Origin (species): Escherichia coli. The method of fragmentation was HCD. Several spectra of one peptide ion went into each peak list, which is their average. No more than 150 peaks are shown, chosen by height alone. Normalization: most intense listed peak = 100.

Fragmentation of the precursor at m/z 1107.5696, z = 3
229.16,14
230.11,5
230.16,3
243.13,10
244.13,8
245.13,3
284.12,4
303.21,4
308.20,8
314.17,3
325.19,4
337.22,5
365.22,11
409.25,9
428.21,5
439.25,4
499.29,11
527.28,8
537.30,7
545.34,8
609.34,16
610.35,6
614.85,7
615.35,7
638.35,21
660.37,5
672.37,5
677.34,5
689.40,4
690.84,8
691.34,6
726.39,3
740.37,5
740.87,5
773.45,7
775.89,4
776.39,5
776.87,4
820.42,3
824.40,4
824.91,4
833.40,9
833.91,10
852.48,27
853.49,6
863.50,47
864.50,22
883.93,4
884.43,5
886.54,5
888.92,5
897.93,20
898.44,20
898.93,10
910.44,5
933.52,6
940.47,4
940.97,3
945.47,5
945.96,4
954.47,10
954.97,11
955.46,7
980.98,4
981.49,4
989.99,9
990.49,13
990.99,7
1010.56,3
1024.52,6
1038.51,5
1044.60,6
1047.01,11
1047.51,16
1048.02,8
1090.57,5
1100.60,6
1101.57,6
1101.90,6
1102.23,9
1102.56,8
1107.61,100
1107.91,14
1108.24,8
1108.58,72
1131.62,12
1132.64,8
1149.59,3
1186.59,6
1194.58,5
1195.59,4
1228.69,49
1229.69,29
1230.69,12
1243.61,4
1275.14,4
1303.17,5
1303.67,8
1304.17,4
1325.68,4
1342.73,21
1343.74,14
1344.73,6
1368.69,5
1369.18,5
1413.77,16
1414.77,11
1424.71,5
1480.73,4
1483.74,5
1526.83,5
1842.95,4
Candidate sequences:
1. ELLTQMGHLYGHVADELANPSSAILDIERK: 0.99
Mods: none | Molecular formula: C145H234N40O47S | Share of listed intensity explained: 48% | Bonds covered: 21 of 29 | Residues the ladder does not order: E1-L2, L3-Q5, G7-H8, P20-S21, S22-A23, I27-E28, R29-K30
Interpreted peaks: 230.11 int. TQ; 243.13 b(2)+; 303.21 y(2)+; 314.17 int. ELA; 428.21 int. ELAN; 439.25 b(4)-H2O+; 545.34 y(4)+; 614.85 y(11)++; 615.35 y(11)++ isotope; 660.37 y(5)+; 690.84 b(12)++; 691.34 b(12)++ isotope; 740.37 b(13)++; 740.87 b(13)++ isotope; 773.45 y(6)+; 775.89 b(14)++; 776.39 b(14)++ isotope; 824.40 b(15)-H2O++; 824.91 b(15)-H2O++ isotope; 833.40 b(15)++; 833.91 b(15)++ isotope; 886.54 y(7)+; 888.92 b(16)-H2O++; 897.93 b(16)++; 898.44 b(16)++ isotope; 898.93 b(16)++ 2nd isotope; 910.44 b(8)+; 945.47 b(17)-H2O++; 945.96 b(17)-H2O++ isotope; 954.47 b(17)++; 954.97 b(17)++ isotope; 955.46 b(17)++ 2nd isotope; 980.98 b(18)-H2O++; 981.49 b(18)-H2O++ isotope; 989.99 b(18)++; 990.49 b(18)++ isotope; 990.99 b(18)++ 2nd isotope; 1044.60 y(9)+; 1047.01 b(19)++; 1047.51 b(19)++ isotope; 1048.02 b(19)++ 2nd isotope; 1101.57 p-H2O+++; 1101.90 p-H2O+++ isotope; 1102.23 p-H2O+++ 2nd isotope; 1102.56 p-H2O+++ 3rd isotope; 1149.59 y(21)++; 1186.59 b(10)+; 1228.69 y(11)+; 1229.69 y(11)+ isotope; 1230.69 y(11)+ 2nd isotope; 1243.61 b(11)+; 1303.17 y(24)++; 1303.67 y(24)++ isotope; 1304.17 y(24)++ 2nd isotope; 1342.73 y(12)+; 1343.74 y(12)+ isotope; 1344.73 y(12)+ 2nd isotope; 1368.69 y(25)++; 1369.18 y(25)++ isotope; 1413.77 y(13)+; 1414.77 y(13)+ isotope